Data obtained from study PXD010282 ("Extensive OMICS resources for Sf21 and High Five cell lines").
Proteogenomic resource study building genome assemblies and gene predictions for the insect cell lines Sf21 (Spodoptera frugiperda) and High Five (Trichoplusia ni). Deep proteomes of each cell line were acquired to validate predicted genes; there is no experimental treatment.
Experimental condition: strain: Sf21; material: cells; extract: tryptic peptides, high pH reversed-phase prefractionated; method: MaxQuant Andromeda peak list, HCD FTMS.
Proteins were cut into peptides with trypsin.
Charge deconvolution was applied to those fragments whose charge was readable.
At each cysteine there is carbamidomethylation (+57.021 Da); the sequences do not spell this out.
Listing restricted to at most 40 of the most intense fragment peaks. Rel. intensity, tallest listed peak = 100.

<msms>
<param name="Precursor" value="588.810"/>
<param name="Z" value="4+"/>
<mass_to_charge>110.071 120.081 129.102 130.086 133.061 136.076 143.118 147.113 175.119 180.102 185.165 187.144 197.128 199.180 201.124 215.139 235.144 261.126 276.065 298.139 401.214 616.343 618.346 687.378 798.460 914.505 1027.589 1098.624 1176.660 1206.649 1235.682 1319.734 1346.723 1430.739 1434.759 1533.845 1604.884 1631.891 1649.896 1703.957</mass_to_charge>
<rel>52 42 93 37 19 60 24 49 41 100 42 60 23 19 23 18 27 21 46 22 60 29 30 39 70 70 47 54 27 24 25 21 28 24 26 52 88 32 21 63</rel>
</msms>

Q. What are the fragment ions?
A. y1 +R at 175.119, y3 +PE at 401.214, y5 +SK at 616.343, y6 +A at 687.378, y9 +GGL at 914.505, y10 +I at 1027.589, y11 +A at 1098.624, y12 +H at 1235.682, y12(2+) at 618.346, y15 +GIQ at 1533.845, y16 +A at 1604.884, y17 +V at 1703.957, b2 +LM[+15.9949] at 261.126, y13-17 at 1346.723, b2-64 at 197.128, internal DC at 276.065, imm. H at 110.071

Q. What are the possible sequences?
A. LM[+15.9949]DCIVAGIQHAIGGLASKPER
Confidence: 0.99